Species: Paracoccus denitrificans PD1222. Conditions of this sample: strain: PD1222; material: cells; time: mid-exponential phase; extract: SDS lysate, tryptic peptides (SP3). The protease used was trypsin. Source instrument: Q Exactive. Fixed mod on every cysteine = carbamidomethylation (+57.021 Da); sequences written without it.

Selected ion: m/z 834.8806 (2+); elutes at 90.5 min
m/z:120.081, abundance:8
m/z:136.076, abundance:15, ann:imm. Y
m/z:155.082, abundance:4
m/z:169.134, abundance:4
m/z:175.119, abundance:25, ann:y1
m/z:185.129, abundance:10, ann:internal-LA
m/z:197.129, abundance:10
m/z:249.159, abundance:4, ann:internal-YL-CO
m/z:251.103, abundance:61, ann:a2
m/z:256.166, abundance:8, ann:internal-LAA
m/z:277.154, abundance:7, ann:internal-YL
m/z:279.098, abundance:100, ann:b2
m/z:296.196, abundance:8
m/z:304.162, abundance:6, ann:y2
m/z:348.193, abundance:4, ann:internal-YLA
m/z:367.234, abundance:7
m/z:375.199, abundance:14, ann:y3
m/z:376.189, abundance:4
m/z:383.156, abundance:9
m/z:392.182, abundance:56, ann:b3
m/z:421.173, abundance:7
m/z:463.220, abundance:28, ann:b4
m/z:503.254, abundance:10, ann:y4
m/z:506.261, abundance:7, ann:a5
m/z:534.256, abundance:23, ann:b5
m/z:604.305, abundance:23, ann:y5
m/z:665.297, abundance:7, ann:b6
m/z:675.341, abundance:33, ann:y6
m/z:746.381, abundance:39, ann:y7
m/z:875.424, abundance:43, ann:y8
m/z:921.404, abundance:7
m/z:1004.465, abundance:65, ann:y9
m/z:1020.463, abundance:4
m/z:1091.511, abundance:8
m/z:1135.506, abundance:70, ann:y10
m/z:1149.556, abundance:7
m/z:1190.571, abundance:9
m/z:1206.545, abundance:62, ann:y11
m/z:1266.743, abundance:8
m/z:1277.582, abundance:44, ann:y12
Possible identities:
1. DYLAAMEEAATQAER 0.99
Formula: C69H109N19O27S | Monoisotopic mass: 1667.7461 Da | Cleavages seen: 13 of 14 | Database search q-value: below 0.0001 | Residues whose order the peaks leave open: D1-Y2